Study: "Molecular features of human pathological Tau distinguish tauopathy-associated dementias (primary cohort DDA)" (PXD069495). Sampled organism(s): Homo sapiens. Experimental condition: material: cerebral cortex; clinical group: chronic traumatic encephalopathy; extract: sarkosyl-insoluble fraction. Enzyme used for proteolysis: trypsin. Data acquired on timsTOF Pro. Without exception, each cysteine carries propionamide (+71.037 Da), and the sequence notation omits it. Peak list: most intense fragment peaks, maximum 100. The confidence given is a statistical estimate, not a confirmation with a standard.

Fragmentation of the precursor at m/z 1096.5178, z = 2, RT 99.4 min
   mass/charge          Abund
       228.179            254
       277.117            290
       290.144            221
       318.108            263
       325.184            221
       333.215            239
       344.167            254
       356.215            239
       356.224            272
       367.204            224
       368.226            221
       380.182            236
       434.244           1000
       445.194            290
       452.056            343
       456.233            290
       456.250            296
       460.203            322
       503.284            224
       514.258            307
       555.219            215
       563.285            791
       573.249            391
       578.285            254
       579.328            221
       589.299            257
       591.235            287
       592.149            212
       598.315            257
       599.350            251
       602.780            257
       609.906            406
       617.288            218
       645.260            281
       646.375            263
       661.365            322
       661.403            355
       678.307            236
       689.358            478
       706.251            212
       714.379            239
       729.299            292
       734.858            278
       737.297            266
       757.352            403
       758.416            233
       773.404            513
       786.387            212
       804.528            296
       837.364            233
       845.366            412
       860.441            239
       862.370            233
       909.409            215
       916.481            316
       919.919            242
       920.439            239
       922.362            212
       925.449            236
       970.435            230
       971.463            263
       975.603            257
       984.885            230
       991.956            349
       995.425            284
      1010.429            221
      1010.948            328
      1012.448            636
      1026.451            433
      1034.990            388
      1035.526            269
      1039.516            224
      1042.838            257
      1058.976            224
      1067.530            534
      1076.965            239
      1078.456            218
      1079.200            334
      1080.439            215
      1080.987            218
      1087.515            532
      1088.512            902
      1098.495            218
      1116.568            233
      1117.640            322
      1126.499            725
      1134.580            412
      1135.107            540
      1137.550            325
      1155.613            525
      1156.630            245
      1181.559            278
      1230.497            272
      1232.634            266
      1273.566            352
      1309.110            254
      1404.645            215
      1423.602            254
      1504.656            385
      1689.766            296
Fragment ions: b3+ 356.215, y3+ 434.244, b4+ 503.284, y4+ 563.285, a5+ 661.365, b5+ 689.358, y12++ 845.366, y7-NH3+ 995.425, y7+ 1012.448, parent-H2O++ 1087.515, y8+ 1126.499, y9+ 1273.566, y12+ 1689.766
Top candidate: ILEFWTEFNCFQECLK
Confidence in the match: 0.99
Molecular formula: C102H146N22O28S2 | Theoretical neutral mass: 2191.0118 Da | Precursor error: +4.2 ppm | Matched intensity: 20% | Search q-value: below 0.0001 | Neutral mass: 2191.021 Da | Order taken from the database: I1-E3, T6-E7, C10-Q12, C14-K16